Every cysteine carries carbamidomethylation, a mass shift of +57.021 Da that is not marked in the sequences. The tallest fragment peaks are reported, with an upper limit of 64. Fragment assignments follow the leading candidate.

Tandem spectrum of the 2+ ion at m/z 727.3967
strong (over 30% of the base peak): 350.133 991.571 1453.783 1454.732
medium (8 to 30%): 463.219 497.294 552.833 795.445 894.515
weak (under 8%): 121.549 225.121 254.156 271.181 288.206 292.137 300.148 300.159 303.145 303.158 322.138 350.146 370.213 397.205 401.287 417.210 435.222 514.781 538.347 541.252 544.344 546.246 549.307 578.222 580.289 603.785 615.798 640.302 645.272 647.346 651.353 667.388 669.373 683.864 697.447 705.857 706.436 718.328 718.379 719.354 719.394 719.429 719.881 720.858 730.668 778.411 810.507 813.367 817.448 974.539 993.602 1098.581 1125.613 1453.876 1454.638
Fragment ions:
271.181,y2-NH3
288.206,y2
322.138,a3
350.133,b3
397.205,int(GELP)
401.287,y3
435.222,a4
463.219,b4
538.347,y4
552.833,y9++
667.388,y5
718.379,precursor-H2O++
778.411,y6-NH3
795.445,y6
894.515,y7
974.539,y8-NH3
991.571,y8
1453.783,precursor
Proposed peptide: YGELPVQEHLLR
Assignment confidence: very strong
Chemical formula: C66H104N18O19
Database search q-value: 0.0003
Protein match: Cytospin-A (Specc1l, Q2KN98)
Species: Mus musculus
Peptide ends: one end was not made by the enzyme

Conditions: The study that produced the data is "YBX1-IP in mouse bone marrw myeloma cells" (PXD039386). Sampled organism(s): Mus musculus. Cell lysis, YBX1 immunoprecipitation, SDS-PAGE, in-gel reduction (DTT), alkylation (iodoacetamide) and trypsin digestion, peptide extraction with acetonitrile/formic acid; LC-MS/MS on Q Exactive HF. Experimental condition: material: bone marrow myeloma cells; treatment: immunoprecipitation with anti-YBX1 antibody; extract: YBX1 immunoprecipitate, in-gel trypsin digest. Protein digestion was performed with trypsin. How were the spectra acquired? On Q Exactive HF, using CID.